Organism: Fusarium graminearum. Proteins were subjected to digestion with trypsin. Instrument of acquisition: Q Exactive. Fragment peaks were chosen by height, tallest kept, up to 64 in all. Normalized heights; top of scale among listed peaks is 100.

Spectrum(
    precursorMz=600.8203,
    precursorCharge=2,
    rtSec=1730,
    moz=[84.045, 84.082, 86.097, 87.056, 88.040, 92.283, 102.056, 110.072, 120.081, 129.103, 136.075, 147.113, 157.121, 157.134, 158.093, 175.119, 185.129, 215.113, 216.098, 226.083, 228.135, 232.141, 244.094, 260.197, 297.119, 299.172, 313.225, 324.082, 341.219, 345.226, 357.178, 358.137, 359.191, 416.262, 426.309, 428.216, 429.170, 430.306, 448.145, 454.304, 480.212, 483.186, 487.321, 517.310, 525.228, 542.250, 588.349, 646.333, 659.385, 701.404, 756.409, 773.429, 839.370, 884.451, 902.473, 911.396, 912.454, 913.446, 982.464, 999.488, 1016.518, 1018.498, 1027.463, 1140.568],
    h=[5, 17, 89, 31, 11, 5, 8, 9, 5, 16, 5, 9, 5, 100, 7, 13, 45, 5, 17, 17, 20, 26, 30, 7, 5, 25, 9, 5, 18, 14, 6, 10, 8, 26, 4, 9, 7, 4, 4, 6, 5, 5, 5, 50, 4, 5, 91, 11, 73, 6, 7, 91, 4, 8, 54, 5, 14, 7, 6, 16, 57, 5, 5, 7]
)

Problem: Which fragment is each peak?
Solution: 175.119: y1 +R, 232.141: y2 +G, 345.226: y3 +L, 416.262: y4 +A, 517.310: y5 +T, 588.349: y6 +A, 659.385: y7 +A, 773.429: y8 +N, 902.473: y9 +E, 1016.518: y10 +N, 185.129: b2 +AL, 299.172: b3 +N, 428.216: b4 +E, 158.093: y1-NH3, 215.113: y2-NH3, 756.409: y8-NH3, 999.488: y10-NH3, 525.228: b5-NH3, 157.134: a2, 216.098: int(NE-CO), 226.083: int(NE-H2O), 228.135: int(LN), 244.094: int(NE), 357.178: int(LNE), 358.137: int(NEN), 84.045: E-H2O immonium, 86.097: L/I immonium, 87.056: N immonium, 102.056: E immonium

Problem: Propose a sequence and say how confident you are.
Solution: {"ALNENAATALGR": "99%"}

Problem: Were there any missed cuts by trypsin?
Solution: There are none.

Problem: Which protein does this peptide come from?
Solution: Importin N-terminal domain-containing protein (FUG_LOCUS331739, A0A2H3HR43, Gibberella zeae), residues 815 to 826.